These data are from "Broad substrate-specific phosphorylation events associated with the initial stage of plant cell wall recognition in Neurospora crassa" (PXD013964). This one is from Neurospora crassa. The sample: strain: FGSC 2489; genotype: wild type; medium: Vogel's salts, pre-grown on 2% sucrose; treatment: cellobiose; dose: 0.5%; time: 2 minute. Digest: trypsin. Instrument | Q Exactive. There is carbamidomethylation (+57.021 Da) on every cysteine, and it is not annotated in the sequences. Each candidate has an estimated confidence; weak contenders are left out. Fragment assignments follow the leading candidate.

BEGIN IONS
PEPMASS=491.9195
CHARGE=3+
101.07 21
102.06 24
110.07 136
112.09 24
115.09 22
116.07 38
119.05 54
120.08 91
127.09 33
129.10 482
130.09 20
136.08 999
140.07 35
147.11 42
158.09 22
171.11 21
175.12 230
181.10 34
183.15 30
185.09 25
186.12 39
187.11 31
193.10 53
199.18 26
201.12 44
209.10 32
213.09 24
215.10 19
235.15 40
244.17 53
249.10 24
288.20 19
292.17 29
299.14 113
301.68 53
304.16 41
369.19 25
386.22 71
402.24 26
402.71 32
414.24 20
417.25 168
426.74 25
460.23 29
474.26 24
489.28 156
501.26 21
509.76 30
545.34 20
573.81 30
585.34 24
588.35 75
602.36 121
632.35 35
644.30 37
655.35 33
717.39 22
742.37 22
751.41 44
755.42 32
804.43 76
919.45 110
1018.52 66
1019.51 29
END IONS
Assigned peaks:
m/z 175.12: y1
m/z 304.16: y2
m/z 417.25: y3
m/z 545.34: y4
m/z 602.36: y5
m/z 301.68: y5^2+
m/z 717.39: y6
m/z 804.43: y7
m/z 402.71: y7^2+
m/z 919.45: y8
m/z 460.23: y8^2+
m/z 1018.52: y9
m/z 509.76: y9^2+
m/z 573.81: y10^2+
m/z 655.35: y11^2+
m/z 158.09: y1-17
m/z 585.34: y5-17
m/z 299.14: a2
m/z 186.12: internal GK
m/z 187.11: internal VD-28
m/z 215.10: internal VD
m/z 292.17: internal YK
m/z 102.06: E immonium
m/z 112.09: R-17 immonium
m/z 136.08: Y immonium
Top hit: YYKVDSDGKIER isolated at M+1 - 90%
Chemical formula: C65H101N17O22 | Calculated monoisotopic mass: 1471.7307 Da | Intensity explained: 54% | Cleavages seen: 11 of 11 | Measured neutral mass: 1472.737 Da (M+1 peak) | Order not fixed by the main ion series: none